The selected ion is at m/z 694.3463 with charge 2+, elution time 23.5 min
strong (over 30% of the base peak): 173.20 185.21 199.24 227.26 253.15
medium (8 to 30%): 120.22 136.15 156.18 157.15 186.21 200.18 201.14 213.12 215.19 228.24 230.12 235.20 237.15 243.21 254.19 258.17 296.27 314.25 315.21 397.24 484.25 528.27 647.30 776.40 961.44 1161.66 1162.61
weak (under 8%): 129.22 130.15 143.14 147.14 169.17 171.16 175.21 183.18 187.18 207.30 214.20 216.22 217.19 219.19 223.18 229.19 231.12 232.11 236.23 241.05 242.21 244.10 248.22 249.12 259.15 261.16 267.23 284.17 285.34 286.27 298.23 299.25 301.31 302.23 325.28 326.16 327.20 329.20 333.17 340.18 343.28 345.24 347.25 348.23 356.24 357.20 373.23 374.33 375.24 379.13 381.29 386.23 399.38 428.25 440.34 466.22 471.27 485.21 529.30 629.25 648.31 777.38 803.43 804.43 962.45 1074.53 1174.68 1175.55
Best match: IISLGQEYSGSPH (confident)
PTMs: none
Theoretical neutral mass: 1386.6779 Da
Mass error: +0.1 ppm
Share of listed intensity explained: 46%
Cleavages seen: 9 of 12
Organism: Apis mellifera
Termini: one end was not made by the enzyme
Ion assignments: 156.18 = y1 | 253.15 = y2 | 340.18 = y3 | 397.24 = y4 | 647.30 = y6 | 776.40 = y7 | 961.44 = y9 | 1074.53 = y10 | 1161.66 = y11 | 227.26 = b2 | 314.25 = b3 | 235.20 = y2-H2O | 296.27 = b3-H2O | 199.24 = a2 | 399.38 = a4 | 484.25 = y5 or b5 | 136.15 = immonium Y | 648.31 = y6 isotope | 777.38 = y7 isotope | 962.45 = y9 isotope | 1162.61 = y11 isotope

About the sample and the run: Sample: Apis mellifera. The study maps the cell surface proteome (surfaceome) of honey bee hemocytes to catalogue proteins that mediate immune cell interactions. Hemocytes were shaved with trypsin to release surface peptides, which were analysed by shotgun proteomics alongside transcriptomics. Experimental condition: material: hemocytes; extract: cell-surface tryptic shaving peptides. Protease for the digest: trypsin. Setup: Orbitrap Exploris 240, HCD. Fragments were measured at unit resolution, so match them within 0.5 m/z.